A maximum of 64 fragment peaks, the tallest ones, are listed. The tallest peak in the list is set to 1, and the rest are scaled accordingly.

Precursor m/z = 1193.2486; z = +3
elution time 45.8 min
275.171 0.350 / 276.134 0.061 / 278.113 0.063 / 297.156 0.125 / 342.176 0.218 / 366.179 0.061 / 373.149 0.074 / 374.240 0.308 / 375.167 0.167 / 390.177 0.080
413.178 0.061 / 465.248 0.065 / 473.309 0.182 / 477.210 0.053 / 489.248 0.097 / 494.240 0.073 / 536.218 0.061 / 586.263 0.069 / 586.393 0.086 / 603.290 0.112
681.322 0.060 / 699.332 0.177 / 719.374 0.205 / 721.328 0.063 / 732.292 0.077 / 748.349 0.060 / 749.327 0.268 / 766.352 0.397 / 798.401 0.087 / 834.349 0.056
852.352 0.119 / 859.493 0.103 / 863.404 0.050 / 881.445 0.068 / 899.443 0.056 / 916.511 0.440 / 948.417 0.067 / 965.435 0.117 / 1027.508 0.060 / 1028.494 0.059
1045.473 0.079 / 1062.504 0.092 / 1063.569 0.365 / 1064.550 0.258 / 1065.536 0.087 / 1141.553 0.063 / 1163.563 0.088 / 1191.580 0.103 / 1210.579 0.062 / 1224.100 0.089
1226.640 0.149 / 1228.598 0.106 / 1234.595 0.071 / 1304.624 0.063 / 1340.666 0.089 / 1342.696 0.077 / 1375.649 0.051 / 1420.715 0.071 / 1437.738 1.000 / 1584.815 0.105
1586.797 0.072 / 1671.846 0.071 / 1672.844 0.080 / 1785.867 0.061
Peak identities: y3 = 275.171 | y4 = 374.240 | y5 = 473.309 | y6 = 586.393 | y9 = 859.493 | y10 = 916.511 | y11 = 1063.569 | y12 = 1226.640 | y13 = 1340.666 | y14 = 1437.738 | y14^2+ = 719.374 | y15 = 1584.815 | y16 = 1671.846 | y17 = 1785.867 | b3 = 342.176 | b4 = 489.248 | b5 = 603.290 | b6 = 766.352 | b7 = 863.404 | b9 = 1062.504 | y14-NH3 = 1420.715 | b5-NH3 = 586.263 | b6-H2O = 748.349 | b6-NH3 = 749.327 | b9-NH3 = 1045.473 | QF internal = 276.134 | NY internal = 278.113 | PQA internal = 297.156 | NYP internal = 375.167 | QFN internal = 390.177 | QNSF internal = 477.210 | y16 isotope = 1672.844
Likeliest peptide: NVQFNYPQASVTDVTQNSFPNYFGGSEIVVAGK
Estimated confidence: 99%
Modifications: none | Chemical formula: C161H237N41O52 | Precursor error: +2.2 ppm | Intensity explained: 68%

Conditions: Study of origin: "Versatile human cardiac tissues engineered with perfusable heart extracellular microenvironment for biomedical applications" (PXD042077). Sample species: Sus scrofa domesticus. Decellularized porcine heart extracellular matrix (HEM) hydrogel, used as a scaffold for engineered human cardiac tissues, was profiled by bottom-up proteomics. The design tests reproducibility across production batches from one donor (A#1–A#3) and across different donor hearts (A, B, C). Conditions of this sample: material: decellularized heart extracellular matrix hydrogel. Cleavage enzyme: trypsin. Measured on Q Exactive HF (HCD).